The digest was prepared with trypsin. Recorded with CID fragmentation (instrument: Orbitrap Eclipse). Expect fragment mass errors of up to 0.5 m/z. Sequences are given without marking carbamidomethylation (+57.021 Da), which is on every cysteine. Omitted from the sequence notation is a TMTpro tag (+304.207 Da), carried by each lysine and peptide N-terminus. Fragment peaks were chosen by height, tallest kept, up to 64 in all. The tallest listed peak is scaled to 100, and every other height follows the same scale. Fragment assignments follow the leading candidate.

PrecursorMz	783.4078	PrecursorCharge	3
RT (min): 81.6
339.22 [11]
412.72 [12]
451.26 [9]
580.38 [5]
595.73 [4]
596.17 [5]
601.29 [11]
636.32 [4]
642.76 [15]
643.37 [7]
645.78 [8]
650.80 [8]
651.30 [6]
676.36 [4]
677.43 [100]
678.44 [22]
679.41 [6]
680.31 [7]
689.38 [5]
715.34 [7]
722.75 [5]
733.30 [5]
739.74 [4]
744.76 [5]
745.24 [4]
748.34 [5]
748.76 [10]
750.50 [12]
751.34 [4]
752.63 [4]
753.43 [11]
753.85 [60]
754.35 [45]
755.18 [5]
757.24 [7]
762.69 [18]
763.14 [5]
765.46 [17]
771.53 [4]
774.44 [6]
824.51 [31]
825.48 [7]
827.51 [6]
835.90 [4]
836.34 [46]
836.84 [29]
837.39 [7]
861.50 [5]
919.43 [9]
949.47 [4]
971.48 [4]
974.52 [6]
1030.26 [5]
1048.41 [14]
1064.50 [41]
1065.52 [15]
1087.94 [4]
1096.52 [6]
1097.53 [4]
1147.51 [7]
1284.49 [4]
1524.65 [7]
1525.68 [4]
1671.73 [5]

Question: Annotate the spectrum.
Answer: [(677.43, "y3"), (753.85, "b11-H2O^2"), (836.34, "b12^2"), (1064.50, "b7"), (824.51, "y4"), (678.44, "y3 isotope"), (762.69, "b11^2"), (1065.52, "b7 isotope"), (642.76, "y8^2"), (412.72, "y4^2"), (339.22, "y3^2"), (451.26, "y1"), (645.78, "b9^2"), (1524.65, "b11"), (825.48, "y4 isotope"), (680.31, "b10-H2O^2"), (827.51, "b12-H2O^2"), (580.38, "y2"), (1671.73, "b12"), (689.38, "b10^2"), (1525.68, "b11 isotope"), (971.48, "y5")]

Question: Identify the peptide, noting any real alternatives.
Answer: ALCAQTDPESFFPEK
Assignment confidence: very strong

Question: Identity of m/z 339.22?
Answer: Identity of m/z 339.22: y3^2 - the last 3 residues (PEK), charge 2+.

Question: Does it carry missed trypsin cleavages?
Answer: Missed cleavages: none.